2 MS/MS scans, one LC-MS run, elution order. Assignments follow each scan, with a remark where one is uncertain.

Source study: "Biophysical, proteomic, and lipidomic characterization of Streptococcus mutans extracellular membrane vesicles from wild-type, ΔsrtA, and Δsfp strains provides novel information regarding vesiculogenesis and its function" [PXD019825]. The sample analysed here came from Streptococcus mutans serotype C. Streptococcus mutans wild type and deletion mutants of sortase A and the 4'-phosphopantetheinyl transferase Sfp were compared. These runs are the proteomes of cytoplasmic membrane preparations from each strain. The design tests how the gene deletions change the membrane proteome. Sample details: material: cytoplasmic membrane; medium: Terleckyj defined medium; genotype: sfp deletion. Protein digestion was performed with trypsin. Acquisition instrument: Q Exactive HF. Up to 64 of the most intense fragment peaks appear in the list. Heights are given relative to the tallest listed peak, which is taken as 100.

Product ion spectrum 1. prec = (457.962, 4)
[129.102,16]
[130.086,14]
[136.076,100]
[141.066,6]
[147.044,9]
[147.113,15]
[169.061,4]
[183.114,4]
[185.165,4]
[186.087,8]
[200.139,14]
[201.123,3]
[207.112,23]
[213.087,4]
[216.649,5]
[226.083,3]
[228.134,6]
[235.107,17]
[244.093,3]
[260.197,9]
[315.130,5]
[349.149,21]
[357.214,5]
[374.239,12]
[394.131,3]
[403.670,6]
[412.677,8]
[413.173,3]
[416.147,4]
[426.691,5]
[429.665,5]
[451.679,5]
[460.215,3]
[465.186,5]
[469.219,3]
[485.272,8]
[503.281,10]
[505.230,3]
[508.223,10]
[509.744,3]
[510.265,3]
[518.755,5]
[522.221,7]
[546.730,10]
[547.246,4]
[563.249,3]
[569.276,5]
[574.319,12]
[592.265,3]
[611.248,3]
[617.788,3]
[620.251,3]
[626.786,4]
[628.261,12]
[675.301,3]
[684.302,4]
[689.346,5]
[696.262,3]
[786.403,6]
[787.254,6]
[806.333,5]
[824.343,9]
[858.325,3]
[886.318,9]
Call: no peptide assigned

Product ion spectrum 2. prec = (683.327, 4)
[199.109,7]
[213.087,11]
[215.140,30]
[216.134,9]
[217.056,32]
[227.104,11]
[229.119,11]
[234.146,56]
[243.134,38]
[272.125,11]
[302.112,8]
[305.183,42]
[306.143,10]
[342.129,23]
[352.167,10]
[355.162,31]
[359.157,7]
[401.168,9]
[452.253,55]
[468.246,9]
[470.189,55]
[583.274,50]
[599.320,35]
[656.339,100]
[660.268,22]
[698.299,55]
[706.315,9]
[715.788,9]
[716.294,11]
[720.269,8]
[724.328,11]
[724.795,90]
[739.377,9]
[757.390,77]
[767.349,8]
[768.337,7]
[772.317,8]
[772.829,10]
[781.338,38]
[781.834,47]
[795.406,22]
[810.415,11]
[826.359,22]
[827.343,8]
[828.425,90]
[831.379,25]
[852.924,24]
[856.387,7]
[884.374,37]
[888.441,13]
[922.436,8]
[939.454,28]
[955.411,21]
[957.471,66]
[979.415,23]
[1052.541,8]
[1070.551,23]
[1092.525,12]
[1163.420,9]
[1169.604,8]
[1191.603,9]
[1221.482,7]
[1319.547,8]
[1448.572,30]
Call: DPEQIDWAADGVEIVLEATGFFASK with a sodium ion in place of a proton (+21.982 Da); the site is not settled
ID confidence: fairly confident, 90%
From protein: Glyceraldehyde-3-phosphate dehydrogenase (gapC, Q8DVV3)
Explained peaks:
[199.109,7] (int PE-CO)
[213.087,11] (b(2))
[215.140,30] (int EI-CO)
[216.134,9] (y(2)-H2O)
[217.056,32] (?)
[227.104,11] (int PE)
[229.119,11] (int ID)
[234.146,56] (y(2))
[243.134,38] (int EI)
[272.125,11] (?)
[302.112,8] (int DW)
[305.183,42] (y(3))
[306.143,10] (int TGF)
[342.129,23] (b(3))
[352.167,10] (int GFF)
[355.162,31] (int PEQ)
[359.157,7] (int EATG)
[401.168,9] (?)
[452.253,55] (y(4))
[468.246,9] (int PEQI)
[470.189,55] (b(4))
[583.274,50] (b(5))
[599.320,35] (y(5))
[656.339,100] (y(6))
[660.268,22] (?)
[698.299,55] (b(6))
[706.315,9] (?)
[715.788,9] (?)
[716.294,11] (?)
[720.269,8] (?)
[724.328,11] (?)
[724.795,90] (?)
[739.377,9] (y(7)-H2O)
[757.390,77] (y(7))
[767.349,8] (?)
[768.337,7] (?)
[772.317,8] (?)
[772.829,10] (?)
[781.338,38] (?)
[781.834,47] (?)
[795.406,22] (?)
[810.415,11] (y(8)-H2O)
[826.359,22] (?)
[827.343,8] (?)
[828.425,90] (y(8))
[831.379,25] (?)
[852.924,24] (y(16)²⁺)
[856.387,7] (a(7))
[884.374,37] (b(7))
[888.441,13] (y(17)²⁺)
[922.436,8] (?)
[939.454,28] (y(9)-H2O)
[955.411,21] (b(8))
[957.471,66] (y(9))
[979.415,23] (?)
[1052.541,8] (y(10)-H2O)
[1070.551,23] (y(10))
[1092.525,12] (?)
[1163.420,9] (?)
[1169.604,8] (y(11))
[1191.603,9] (?)
[1221.482,7] (?)
[1319.547,8] (b(12))
[1448.572,30] (b(13))